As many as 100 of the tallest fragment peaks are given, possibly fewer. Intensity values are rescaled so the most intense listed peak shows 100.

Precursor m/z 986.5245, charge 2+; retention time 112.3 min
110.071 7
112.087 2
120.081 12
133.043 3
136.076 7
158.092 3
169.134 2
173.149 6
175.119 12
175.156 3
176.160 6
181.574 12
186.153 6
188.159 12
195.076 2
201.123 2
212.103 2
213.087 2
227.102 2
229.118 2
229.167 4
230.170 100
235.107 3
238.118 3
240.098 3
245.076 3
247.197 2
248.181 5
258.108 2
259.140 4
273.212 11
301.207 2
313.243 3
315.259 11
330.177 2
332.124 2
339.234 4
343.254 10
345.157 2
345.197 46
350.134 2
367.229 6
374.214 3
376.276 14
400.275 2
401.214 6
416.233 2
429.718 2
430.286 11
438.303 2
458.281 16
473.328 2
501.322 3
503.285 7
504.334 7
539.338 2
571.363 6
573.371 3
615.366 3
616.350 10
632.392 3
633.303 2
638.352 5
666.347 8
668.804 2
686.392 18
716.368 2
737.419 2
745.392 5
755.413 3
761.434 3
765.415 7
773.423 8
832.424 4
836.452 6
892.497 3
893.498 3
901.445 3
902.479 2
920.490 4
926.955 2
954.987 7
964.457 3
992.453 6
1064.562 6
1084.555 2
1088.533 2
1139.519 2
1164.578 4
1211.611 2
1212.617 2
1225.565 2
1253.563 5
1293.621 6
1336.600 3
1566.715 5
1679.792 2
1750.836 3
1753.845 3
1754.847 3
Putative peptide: (+229.16)-DIIDSFYQEQK(+229.16)Q, high, 99%
Mods: a TMT 6/10/11-plex tag on the N-terminus and a TMT 6/10/11-plex tag on K11
Chemical formula: C83[13C]8H140N18[15N]2O28
Explained intensity: 44%
Cleavages seen: 9 of 11
Source protein: Long-chain-fatty-acid--CoA ligase ACSBG1 (Acsbg1, Q99PU5)
Residues: 710-721
Taxon: Mus musculus
Neutral mass: 1971.034 Da
Stretches of unproven order: Y7-Q8, K11-Q12
Peak labels: 504.334: y2+ +K(+229.16)Q, 632.392: y3+ +Q, 761.434: y4+ +E, 345.197: b1+ +(+229.16)-D, 458.281: b2+ +I, 571.363: b3+ +I, 686.392: b4+ +D, 773.423: b5+ +S, 920.490: b6+ +F, 1211.611: b8+ +YQ, 615.366: y3-NH3+, 755.413: b5-H2O+, 902.479: b6-H2O+, 430.286: a2+, 892.497: a6+, 332.124: int DSF-H2O, 350.134: int DSF, 120.081: F immonium, 136.076: Y immonium, 230.170: cleaved tag, 893.498: a6+ 13C, 1212.617: b8+ 13C

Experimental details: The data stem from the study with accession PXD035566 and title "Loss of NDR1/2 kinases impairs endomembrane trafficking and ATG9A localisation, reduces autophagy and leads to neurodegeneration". The sample analysed here came from Mus musculus. Experimental condition: strain: C57BL/6J background; material: hippocampus; time: postnatal day 20; extract: total proteome (phospho-enrichment flow-through), high-pH reversed-phase fraction; tmt mix: 5 control and 5 Ndr1/2 double knockout hippocampi; fraction: high-pH fraction 4. The peptides result from digestion with trypsin. For these measurements the instrument was Orbitrap Eclipse and fragmentation was done by HCD.